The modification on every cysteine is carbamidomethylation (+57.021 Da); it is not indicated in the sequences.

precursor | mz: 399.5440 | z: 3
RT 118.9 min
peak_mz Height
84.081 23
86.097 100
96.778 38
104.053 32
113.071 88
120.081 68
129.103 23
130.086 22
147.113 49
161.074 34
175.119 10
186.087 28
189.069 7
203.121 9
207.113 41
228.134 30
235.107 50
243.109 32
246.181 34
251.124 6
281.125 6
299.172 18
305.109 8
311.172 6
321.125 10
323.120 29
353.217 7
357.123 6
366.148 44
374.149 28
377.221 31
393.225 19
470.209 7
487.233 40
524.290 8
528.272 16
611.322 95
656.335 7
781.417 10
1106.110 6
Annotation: 84.081 imm. K-NH3 | 86.097 imm. L/I | 104.053 imm. M | 120.081 imm. F | 129.103 y1-H2O | 130.086 y1-NH3 | 147.113 y1 | 161.074 a2 | 186.087 int(NA) | 189.069 b2 | 207.113 int(SF-CO) | 228.134 int(IN) | 235.107 int(SF) | 246.181 y2 | 299.172 int(INA) | 366.148 int(SFM) | 377.221 y3 | 470.209 b5-NH3 | 487.233 b5 | 524.290 y4 | 611.322 y5
Candidate sequences:
1) GMINAVSFMVK: 0.99
Modifications: none | Calculated monoisotopic mass: 1195.6093 Da | Precursor error: +0.7 ppm | Bonds covered: 7 of 10 | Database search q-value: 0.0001 | Protein match: Large ribosomal subunit protein uL30 (rpmD, P0AG53) | Position in protein: 46-56 | Protein's organism: Escherichia coli | Neutral mass: 1195.610 Da | Order taken from the database: G1-M2, I3-A5

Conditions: Organisms in this study: Escherichia coli and Bacillus subtilis subsp. subtilis 6051-HGW. The sample: strain: K12; material: cells; medium: M9 minimal medium with glucose; treatment: glucose-2-13C labeling; dose: 0% 13C2 glucose (natural abundance). Digest: trypsin. Spectra were recorded on Q Exactive Plus using HCD fragmentation.